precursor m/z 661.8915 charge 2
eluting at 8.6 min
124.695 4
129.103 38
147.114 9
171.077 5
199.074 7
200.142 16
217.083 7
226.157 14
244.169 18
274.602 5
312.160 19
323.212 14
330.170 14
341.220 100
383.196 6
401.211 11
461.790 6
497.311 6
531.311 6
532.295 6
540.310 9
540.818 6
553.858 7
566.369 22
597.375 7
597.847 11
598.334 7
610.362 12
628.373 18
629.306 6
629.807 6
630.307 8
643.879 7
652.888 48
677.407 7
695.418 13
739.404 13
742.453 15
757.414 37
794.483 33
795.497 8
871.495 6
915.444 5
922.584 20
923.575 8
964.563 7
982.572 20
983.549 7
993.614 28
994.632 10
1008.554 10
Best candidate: ESIAKVEPKPPK, 99%
Modified residues: none | Theoretical neutral mass: 1321.7606 Da | Explained intensity: 81% | Backbone bonds with an ion: 10 of 11 | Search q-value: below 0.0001
Identified fragments: {"y3": 341.220, "prec-18(2+)": 652.888, "y1-18": 129.103, "b7": 757.414, "y7": 794.483, "y9": 993.614, "y5": 566.369, "b9": 982.572, "y8": 922.584, "b3-18": 312.160, "y2": 244.169, "b6": 628.373, "internal-AK": 200.142, "y2-18": 226.157, "b3": 330.170, "y3-18": 323.212, "y6": 695.418, "b7-18": 739.404, "b6-18": 610.362, "b4": 401.211, "b10(2+)": 540.310, "y1": 147.114, "b2-18": 199.074, "b2": 217.083, "y11(2+)": 597.375, "y6-18": 677.407, "y10(2+)": 553.858, "b9-18": 964.563, "y9(2+)": 497.311, "y8(2+)": 461.790, "b10-18(2+)": 531.311, "b4-18": 383.196}

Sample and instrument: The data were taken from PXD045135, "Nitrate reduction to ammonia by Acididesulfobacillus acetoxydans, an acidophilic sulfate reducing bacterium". The origin of the sample is Acididesulfobacillus acetoxydans. Sample conditions: strain: DSM 29876; material: cells; medium: anoxic basal medium with glycerol and yeast extract; time: mid-exponential phase; treatment: sulfate as electron acceptor (20 mM sulfate). The sample was digested using trypsin. Tandem mass spectra were obtained on Orbitrap Exploris 480 by means of HCD fragmentation.